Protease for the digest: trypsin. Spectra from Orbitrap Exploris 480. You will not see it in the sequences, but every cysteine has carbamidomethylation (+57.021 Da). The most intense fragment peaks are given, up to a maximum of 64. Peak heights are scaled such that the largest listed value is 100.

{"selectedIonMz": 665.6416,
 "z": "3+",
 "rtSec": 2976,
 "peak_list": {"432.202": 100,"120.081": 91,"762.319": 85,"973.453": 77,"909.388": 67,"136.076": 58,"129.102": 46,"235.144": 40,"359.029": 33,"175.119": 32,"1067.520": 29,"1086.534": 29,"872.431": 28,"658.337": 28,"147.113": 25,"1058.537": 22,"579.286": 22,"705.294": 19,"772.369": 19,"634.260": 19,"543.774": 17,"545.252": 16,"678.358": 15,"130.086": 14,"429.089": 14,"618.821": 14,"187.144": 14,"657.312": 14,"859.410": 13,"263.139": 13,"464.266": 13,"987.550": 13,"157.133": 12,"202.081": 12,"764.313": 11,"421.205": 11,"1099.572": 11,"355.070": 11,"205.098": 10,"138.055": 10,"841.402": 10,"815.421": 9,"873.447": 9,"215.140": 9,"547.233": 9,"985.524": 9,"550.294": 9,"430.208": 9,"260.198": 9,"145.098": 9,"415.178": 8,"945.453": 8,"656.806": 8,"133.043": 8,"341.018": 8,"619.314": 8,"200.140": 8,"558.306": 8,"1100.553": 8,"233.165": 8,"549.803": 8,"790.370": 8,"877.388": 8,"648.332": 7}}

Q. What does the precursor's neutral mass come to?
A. The value is 1993.903 Da, the product of (m/z − 1.00728) and 3.

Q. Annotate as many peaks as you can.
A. 120.081 (b2-NH3++), 133.043 (immonium C(cam)), 175.119 (y1), 202.081 (internal-NS), 205.098 (internal-FG), 415.178 (y3-NH3), 421.205 (b7-H2O++), 430.208 (b7++), 432.202 (y3), 543.774 (b9++), 545.252 (b4), 547.233 (y4), 634.260 (y5), 658.337 (b5), 705.294 (y6), 762.319 (y7), 772.369 (b6), 790.370 (y14++), 841.402 (b7-H2O), 859.410 (b7), 909.388 (y8), 945.453 (a8), 973.453 (b8), 1058.537 (a9), 1086.534 (b9)

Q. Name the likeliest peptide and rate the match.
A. RVCELNSNIFGASDPCR [99%]

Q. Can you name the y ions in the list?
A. y1, y3, y4, y5, y6, y7, y8 and y14.

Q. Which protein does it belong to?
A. Uncharacterized protein (A0A8P4KDQ9), residues 245 to 261; the same sequence is also encoded elsewhere (other genes: 2).

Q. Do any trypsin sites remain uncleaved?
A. 1, namely after R1.

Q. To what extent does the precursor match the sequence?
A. Against the calculated m/z of 665.6439, the error is -3.4 ppm.